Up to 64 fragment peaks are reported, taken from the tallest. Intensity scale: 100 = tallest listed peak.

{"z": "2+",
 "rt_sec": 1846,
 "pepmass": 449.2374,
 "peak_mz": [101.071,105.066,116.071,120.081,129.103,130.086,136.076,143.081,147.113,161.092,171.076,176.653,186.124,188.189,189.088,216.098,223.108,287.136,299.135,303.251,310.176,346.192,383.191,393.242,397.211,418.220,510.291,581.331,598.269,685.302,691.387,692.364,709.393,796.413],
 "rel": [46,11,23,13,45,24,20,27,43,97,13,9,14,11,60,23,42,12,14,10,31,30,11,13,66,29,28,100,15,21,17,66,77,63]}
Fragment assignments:
ion	m/z
y(1) +K	147.113
y(2) +Y	310.176
y(3) +S	397.211
y(4) +L	510.291
y(5) +A	581.331
y(6) +Q	709.393
y(7) +S	796.413
b(2) +TS	189.088
y(1)-H2O	129.103
y(1)-NH3	130.086
y(6)-H2O	691.387
y(6)-NH3	692.364
y(6)-H2O^2	346.192
b(2)-H2O	171.076
b(3)-H2O	299.135
a(2)	161.092
int SQ	216.098
int SQA	287.136
Imm-Q	101.071
Imm-Y	136.076
Likeliest peptide: TSQALSYK
Posterior probability: 99%
Formula: C39H64N10O14; Bonds covered: 7 of 7; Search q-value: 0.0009

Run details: The study covers Ramazzottius varieornatus and Hypsibius exemplaris. Two tardigrade species with different desiccation tolerance were compared by proteomics of their isolated storage cells, aiming to identify protein differences that could explain the tolerance disparity. Storage cells were isolated from starved adult animals of each species. Sample details: material: storage cells; treatment: starved 48 h. Proteolysis: trypsin. Measured on Orbitrap Exploris 480 (HCD).